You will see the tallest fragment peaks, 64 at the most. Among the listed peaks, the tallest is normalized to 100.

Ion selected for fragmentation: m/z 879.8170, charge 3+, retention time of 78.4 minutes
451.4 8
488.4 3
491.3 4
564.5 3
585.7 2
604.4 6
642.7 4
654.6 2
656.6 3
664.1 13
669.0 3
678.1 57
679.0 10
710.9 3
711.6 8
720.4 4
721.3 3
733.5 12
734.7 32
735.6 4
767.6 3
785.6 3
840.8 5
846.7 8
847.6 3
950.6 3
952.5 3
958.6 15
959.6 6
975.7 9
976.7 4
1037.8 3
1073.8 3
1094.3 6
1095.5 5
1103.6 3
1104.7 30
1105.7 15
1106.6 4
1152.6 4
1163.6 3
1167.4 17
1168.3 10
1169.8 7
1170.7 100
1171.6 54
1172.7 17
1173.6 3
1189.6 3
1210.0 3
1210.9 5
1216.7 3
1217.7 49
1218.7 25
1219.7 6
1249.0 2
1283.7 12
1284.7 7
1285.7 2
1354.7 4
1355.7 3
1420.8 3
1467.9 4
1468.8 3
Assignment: [+304.2054]-SVIELEELHLPDSC[+57.0215]FLK[+304.2054] (0.99)
PTMs: an iTRAQ 8-plex tag on the N-terminus, carbamidomethylation on C14 and an iTRAQ 8-plex tag on K17 | Elemental formula: C105[13C]14H193N27[15N]2O35S | Mass error: -2.0 ppm | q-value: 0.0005 | Source protein: Protein CMSS1 (Cmss1, Q5FVR6) | Residues: 105-121 | Order not fixed by the main ion series: S1-V2, S13-C14
Peaks accounted for:
451.4 8 y1+
488.4 3 n/a
491.3 4 b2+
564.5 3 y2+
585.7 2 n/a
604.4 6 b3+
642.7 4 n/a
654.6 2 n/a
656.6 3 n/a
664.1 13 n/a
669.0 3 n/a
678.1 57 b9++
679.0 10 n/a
710.9 3 y9++
711.6 8 y3+
720.4 4 n/a
721.3 3 n/a
733.5 12 b4+
734.7 32 b10++
735.6 4 n/a
767.6 3 y10++
785.6 3 n/a
840.8 5 n/a
846.7 8 b5+
847.6 3 b5+ iso1
950.6 3 n/a
952.5 3 n/a
958.6 15 y5+
959.6 6 y5+ iso1
975.7 9 b6+
976.7 4 b6+ iso1
1037.8 3 n/a
1073.8 3 y6+
1094.3 6 b16++
1095.5 5 n/a
1103.6 3 n/a
1104.7 30 b7+
1105.7 15 b7+ iso1
1106.6 4 n/a
1152.6 4 n/a
1163.6 3 n/a
1167.4 17 n/a
1168.3 10 n/a
1169.8 7 n/a
1170.7 100 y7+
1171.6 54 y7+ iso1
1172.7 17 n/a
1173.6 3 n/a
1189.6 3 n/a
1210.0 3 n/a
1210.9 5 n/a
1216.7 3 n/a
1217.7 49 b8+
1218.7 25 b8+ iso1
1219.7 6 n/a
1249.0 2 n/a
1283.7 12 y8+
1284.7 7 y8+ iso1
1285.7 2 n/a
1354.7 4 b9+
1355.7 3 b9+ iso1
1420.8 3 y9+
1467.9 4 b10+
1468.8 3 b10+ iso1

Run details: Organism: Rattus rattus. For digestion, trypsin was used. The mass spectrometer used was LTQ Orbitrap Velos, with CID as the fragmentation method. The fragment scans are low resolution (about ±0.5 m/z).